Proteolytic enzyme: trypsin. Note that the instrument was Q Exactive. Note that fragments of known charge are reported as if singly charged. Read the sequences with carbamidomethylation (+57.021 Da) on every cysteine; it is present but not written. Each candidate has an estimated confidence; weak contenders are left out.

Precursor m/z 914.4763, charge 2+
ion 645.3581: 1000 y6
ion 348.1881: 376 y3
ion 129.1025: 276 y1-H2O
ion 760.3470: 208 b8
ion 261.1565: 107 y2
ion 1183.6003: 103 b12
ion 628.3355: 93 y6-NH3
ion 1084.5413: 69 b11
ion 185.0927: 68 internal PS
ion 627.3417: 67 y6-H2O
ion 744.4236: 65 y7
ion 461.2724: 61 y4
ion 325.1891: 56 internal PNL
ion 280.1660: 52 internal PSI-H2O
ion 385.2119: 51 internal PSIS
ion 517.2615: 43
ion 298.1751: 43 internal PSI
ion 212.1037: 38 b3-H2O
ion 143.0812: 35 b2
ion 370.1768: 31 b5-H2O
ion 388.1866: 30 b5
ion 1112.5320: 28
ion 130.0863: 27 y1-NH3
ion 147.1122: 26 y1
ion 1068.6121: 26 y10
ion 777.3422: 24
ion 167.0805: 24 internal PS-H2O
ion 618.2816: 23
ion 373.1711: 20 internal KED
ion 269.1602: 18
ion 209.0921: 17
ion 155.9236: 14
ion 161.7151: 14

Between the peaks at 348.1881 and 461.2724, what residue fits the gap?
Subtraction gives 113.0843, which matches the residue mass of leucine or isoleucine (L/I) (113.0841).

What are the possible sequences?
AASGTKEDPNLVPSISNK 99%

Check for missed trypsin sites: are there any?
1; cleavage was missed after K6.

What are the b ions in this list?
b2, b5, b8, b11 and b12.